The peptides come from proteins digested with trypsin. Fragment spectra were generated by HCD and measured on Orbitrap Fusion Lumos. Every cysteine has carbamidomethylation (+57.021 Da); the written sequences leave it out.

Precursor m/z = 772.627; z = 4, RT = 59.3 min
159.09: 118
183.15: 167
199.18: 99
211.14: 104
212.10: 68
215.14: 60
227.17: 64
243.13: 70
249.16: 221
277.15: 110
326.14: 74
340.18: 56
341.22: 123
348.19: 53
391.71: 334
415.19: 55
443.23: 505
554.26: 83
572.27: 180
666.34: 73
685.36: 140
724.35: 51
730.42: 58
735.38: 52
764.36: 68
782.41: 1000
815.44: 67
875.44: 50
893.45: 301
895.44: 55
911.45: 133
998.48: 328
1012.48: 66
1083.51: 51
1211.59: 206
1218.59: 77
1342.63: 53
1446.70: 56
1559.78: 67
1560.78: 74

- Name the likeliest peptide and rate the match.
  KLMAQYGTPNNIDIWMGGVSEPLEPNGR
ID confidence: very high

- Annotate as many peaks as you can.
  443.23 = y4, 572.27 = y5, 685.36 = y6, 782.41 = y7, 391.71 = y7^2, 911.45 = y8, 998.48 = y9, 1211.59 = y12, 1342.63 = y13, 735.38 = b6, 893.45 = b8, 1218.59 = b11, 666.34 = b12^2, 1446.70 = b13, 1559.78 = b14, 875.44 = b8-H2O, 183.15 = int. PL-CO, 211.14 = int. PL, 212.10 = int. PN, 215.14 = int. LE-CO, 243.13 = int. LE, 326.14 = int. PNN, 340.18 = int. EPL, 415.19 = int. DIW, 554.26 = int. PNNID, 159.09 = immonium W, 1560.78 = b14+i

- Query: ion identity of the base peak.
  m/z: 782.41 | Ion: y7 | Description: the last 7 residues (PLEPNGR), charge 1+

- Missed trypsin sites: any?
  1 altogether: after K1.